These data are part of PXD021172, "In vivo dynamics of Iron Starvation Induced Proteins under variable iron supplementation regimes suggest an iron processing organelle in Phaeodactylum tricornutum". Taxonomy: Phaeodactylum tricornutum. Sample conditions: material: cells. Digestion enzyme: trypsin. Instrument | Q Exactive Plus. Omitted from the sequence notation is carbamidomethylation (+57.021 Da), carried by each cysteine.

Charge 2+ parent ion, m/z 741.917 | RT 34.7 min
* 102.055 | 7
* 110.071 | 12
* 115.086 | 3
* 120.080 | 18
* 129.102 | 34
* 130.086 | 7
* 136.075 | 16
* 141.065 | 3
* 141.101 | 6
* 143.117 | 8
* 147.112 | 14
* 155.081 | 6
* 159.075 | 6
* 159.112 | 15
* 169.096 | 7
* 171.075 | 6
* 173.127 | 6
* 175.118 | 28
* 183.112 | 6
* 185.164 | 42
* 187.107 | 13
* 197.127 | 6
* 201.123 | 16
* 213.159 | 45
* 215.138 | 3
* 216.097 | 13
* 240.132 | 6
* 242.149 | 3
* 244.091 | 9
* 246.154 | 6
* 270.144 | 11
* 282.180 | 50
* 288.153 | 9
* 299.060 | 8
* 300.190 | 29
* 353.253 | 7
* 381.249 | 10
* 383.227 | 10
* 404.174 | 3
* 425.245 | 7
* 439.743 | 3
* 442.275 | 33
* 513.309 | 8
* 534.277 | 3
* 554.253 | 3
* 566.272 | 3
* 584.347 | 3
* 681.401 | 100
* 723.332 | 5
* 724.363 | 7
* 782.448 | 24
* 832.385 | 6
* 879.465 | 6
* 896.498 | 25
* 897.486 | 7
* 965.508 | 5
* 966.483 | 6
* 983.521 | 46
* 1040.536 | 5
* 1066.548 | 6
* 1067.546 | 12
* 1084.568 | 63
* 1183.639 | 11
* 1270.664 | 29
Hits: {"VLSVTSNTPAAPVAR": "very strong, 99%"}
Modified residues: none
Explained intensity: 75%
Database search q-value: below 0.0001
Protein's organism: Phaeodactylum tricornutum
Observed mass: 1481.819 Da
Residues the ladder does not order: V1-L2, P12-V13
Marked peaks:
- internal PA-CO, 141.10
- internal SV-CO, 159.11
- internal PA, 169.10
- internal LS-CO, 173.13
- y1, 175.12
- internal LS-H2O, 183.11
- a2, 185.16
- internal SV, 187.11
- internal PV, 197.13
- internal LS, 201.12
- b2, 213.16
- internal NT, 216.10
- internal PAA, 240.13
- y2, 246.15
- internal TPA, 270.14
- b3-H2O, 282.18
- internal SVT, 288.15
- b3, 300.19
- b4-H2O, 381.25
- internal TSNT, 404.17
- y4-NH3, 425.25
- y9-H2O++, 439.74
- y4, 442.28
- y5, 513.31
- y11-NH3++, 534.28
- y6, 584.35
- y7, 681.40
- y8, 782.45
- y9-NH3, 879.47
- y9, 896.50
- y10-H2O, 965.51
- y10, 983.52
- y11-NH3, 1067.55
- y11, 1084.57
- y12, 1183.64
- y13, 1270.66